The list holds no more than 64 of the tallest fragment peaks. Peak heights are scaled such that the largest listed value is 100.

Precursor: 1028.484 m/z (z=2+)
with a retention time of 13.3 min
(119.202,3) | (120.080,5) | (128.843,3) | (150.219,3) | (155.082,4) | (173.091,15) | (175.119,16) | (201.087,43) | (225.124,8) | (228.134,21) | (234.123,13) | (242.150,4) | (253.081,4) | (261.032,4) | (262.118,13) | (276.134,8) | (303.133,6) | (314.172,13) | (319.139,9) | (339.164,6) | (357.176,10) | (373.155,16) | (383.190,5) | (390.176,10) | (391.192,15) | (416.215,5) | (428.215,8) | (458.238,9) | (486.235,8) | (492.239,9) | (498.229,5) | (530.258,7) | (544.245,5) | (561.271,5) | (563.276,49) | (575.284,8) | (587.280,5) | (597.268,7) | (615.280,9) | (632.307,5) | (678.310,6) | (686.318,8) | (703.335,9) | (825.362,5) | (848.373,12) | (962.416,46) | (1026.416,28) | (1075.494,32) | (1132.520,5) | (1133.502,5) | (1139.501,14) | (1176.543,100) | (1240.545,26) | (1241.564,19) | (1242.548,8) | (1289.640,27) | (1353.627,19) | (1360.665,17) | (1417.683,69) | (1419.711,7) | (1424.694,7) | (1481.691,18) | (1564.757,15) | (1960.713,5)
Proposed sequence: AELNFGAITLNSM(ox)DATSER (0.99)
PTMs: oxidation on M13
Backbone bonds with an ion: 14 of 18
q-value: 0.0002
Measured neutral mass: 2054.953 Da
Order not shown by the fragments: A1-E2, N11-M13, S17-E18
Fragment matches:
| m/z | ion |
|---|---|
| 120.080 | Imm-F |
| 173.091 | a2 |
| 175.119 | y1 |
| 201.087 | b2 |
| 242.150 | GAI internal |
| 276.134 | FGA internal |
| 314.172 | b3 |
| 319.139 | NFG internal |
| 339.164 | ELN-18 internal |
| 357.176 | ELN internal |
| 390.176 | NFGA internal |
| 391.192 | y3 |
| 416.215 | TLNS internal |
| 428.215 | b4 |
| 492.239 | y4 |
| 563.276 | y5 |
| 575.284 | b5 |
| 615.280 | b6-17 |
| 632.307 | b6 |
| 678.310 | y6 |
| 686.318 | b7-17 |
| 703.335 | b7 |
| 848.373 | y8-64 |
| 962.416 | y9-64 |
| 1026.416 | y9 |
| 1139.501 | y10 |
| 1176.543 | y11-64 |
| 1240.545 | y11 |
| 1289.640 | y12-64 |
| 1353.627 | y12 |
| 1360.665 | b13-18 |
| 1417.683 | y14-64 |
| 1424.694 | y13 |
| 1481.691 | y14 |
| 1564.757 | b15 |

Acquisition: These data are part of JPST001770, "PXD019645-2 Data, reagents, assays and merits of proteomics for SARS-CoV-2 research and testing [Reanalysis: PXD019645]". The digesting enzyme was trypsin. Instrument = Orbitrap Fusion Lumos.